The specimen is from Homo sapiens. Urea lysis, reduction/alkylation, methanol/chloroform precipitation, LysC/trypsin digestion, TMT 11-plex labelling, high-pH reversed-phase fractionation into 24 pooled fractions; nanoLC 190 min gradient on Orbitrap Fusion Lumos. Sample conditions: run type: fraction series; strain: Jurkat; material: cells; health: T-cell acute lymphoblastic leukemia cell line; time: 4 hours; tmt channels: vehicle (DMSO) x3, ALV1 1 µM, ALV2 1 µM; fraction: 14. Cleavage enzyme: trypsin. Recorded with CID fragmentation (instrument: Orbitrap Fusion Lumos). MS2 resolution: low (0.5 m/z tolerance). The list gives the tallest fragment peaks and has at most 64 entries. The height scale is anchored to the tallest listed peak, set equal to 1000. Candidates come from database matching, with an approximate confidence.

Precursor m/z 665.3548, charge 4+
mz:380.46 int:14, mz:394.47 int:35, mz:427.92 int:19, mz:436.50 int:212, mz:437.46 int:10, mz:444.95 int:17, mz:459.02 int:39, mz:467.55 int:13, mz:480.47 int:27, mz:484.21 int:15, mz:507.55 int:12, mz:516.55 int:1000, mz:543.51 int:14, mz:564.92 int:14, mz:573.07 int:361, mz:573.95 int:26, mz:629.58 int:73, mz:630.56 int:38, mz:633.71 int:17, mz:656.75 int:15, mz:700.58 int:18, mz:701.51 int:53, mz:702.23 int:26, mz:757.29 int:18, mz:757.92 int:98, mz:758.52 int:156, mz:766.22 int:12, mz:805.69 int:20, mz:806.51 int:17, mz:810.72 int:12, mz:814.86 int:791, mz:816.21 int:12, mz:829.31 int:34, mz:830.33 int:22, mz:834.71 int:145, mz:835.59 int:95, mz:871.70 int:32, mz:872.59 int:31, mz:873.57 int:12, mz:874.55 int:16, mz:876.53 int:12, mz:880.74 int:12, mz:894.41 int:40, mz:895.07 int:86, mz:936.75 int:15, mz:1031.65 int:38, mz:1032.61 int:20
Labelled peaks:
m/z 394.47: b3++
m/z 436.50: y5++
m/z 459.02: b4++
m/z 516.55: b5++
m/z 573.07: y8++
m/z 701.51: y11++
m/z 757.92: b10++
m/z 814.86: y13++
m/z 894.41: b13++
m/z 1031.65: b5+
m/z 1032.61: b5+ M+1
ID: [TMT6plex]-K[TMT6plex]AEEDPEAADSGEPQNK[TMT6plex]R (confidence 99%)
Chemical formula: C103[13C]12H187N28[15N]3O40
Mass error: +1.3 ppm
Intensity explained: 70%
Bonds covered: 6 of 17
From protein: Telomeric repeat-binding factor 2-interacting protein 1 (TERF2IP, Q9NYB0)
Location: 212-229
Organism: Homo sapiens
Residues the ladder does not order: K1-E3, P6-E7, A8-D10, S11-E13, P14-R18